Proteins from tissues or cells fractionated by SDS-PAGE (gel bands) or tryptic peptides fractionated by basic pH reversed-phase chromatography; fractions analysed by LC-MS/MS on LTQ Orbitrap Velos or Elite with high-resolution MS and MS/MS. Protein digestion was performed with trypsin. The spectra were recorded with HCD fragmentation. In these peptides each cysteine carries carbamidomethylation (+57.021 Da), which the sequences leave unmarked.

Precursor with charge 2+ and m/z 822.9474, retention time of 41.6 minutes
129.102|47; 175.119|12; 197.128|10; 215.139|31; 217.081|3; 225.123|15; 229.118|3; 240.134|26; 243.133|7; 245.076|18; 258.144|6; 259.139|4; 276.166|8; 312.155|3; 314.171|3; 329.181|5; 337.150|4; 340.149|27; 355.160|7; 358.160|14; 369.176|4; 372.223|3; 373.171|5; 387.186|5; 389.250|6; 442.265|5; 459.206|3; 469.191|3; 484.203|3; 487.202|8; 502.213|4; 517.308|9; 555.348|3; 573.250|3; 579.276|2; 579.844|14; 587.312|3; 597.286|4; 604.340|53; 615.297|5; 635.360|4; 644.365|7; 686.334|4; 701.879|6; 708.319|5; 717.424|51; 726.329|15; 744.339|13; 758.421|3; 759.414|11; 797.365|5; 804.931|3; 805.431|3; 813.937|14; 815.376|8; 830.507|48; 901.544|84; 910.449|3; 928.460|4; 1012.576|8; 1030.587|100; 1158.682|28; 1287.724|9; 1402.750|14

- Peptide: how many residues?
  The peptide is 14 residues long.

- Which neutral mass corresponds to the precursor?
  1643.880 Da, calculated as (m/z − 1.00728) × 2.

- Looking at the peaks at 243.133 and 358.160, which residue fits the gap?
  With a residue mass of 115.027, aspartate (D) matches the gap of 115.027.

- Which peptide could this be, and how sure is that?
  Q(deam)LDEKEALISQLTR
Probability: 0.99
Close rivals: nothing close

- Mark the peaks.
  175.119: y1, 276.166: y2, 389.250: y3, 517.308: y4, 604.340: y5, 717.424: y6, 830.507: y7, 901.544: y8, 1030.587: y9, 1158.682: y10, 579.844: y10++, 1287.724: y11, 644.365: y11++, 1402.750: y12, 701.879: y12++, 758.421: y13++, 243.133: b2, 358.160: b3, 487.202: b4, 615.297: b5, 744.339: b6, 815.376: b7, 928.460: b8, 259.139: y2-NH3, 372.223: y3-NH3, 587.312: y5-NH3, 1012.576: y9-H2O, 635.360: y11-H2O++, 225.123: b2-H2O, 340.149: b3-H2O, 469.191: b4-H2O, 597.286: b5-H2O, 726.329: b6-H2O, 797.365: b7-H2O, 910.449: b8-H2O, 215.139: a2, 459.206: a4, 813.937: p-H2O++, 217.081: internal-DE-CO, 229.118: internal-LD, 240.134: internal-EK-H2O, 245.076: internal-DE, 258.144: internal-EK, 314.171: internal-EAL, 329.181: internal-KEA, 355.160: internal-DEK-H2O, 369.176: internal-EKE-H2O, 373.171: internal-DEK, 387.186: internal-EKE, 442.265: internal-KEAL, 502.213: internal-DEKE

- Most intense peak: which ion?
  m/z 1030.587 corresponds to y9, i.e. the last 9 residues (EALISQLTR), charge 1+.